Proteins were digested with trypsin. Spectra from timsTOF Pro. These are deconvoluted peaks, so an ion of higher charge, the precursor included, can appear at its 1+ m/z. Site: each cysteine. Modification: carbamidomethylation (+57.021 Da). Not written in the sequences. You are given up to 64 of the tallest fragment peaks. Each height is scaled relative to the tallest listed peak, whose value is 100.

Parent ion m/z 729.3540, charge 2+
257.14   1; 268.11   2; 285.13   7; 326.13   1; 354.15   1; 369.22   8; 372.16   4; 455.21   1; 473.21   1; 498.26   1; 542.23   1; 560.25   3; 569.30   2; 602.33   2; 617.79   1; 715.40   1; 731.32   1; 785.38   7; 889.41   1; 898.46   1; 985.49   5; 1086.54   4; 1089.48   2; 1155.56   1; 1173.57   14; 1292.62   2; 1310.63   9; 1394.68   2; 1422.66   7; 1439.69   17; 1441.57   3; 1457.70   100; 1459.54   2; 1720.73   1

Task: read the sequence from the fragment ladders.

In neutral form, the 2+ precursor at m/z 729.3540 has a mass of 1456.693 Da.

y series from the C-terminal end, starting value H2O + H+ (19.018):
y 369.22: +350.20 = an open gap
y 498.26: +129.04 = E
y 569.30: +71.04 = A
y 785.38: +216.08 = a gap consistent with D + T, or E + S
y 898.46: +113.08 = L/I
y 985.49: +87.03 = S
y 1086.54: +101.05 = T
y 1173.57: +87.03 = S
y 1310.63: +137.06 = H
Whole peptide (MH+) minus the last y ion: 147.07 = F

b series, N-terminal end first, starting from the mass of a proton (1.007):
b2 285.13: +284.12 = a gap consistent with F + H
b3 372.16: +87.03 = S
b4 473.21: +101.05 = T
b5 560.25: +87.04 = S
b 889.41: +329.16 = an open gap
b 1089.48: +200.07 = a gap consistent with A + E
From the end of the b ladder to the whole peptide (MH+, less water): 350.21 = an open gap

Combined: FHSTSL[gap 216.08]AE[gap 350.20]. These steps give only the mass of each gap. Read L as L or I.

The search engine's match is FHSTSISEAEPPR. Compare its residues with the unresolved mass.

SE accounts for the 216.08 gap (calc. 216.075).
PPR accounts for the 350.20 gap (calc. 350.207).
Peptide mass: 1456.695 Da (calculated).

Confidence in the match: very high, 99%
Annotation:
  1457.70 precursor
  1173.57 y11
  1310.63 y12
  369.22 y3
  285.13 b2
  785.38 y7
  985.49 y9
  372.16 b3
  1086.54 y10
  560.25 b5
  1089.48 b10
  1292.62 y12-H2O
  569.30 y5
  898.46 y8
  257.14 a2
  354.15 b3-H2O
  455.21 b4-H2O
  498.26 y4
  473.21 b4
  889.41 b8
  542.23 b5-H2O
  1155.56 y11-H2O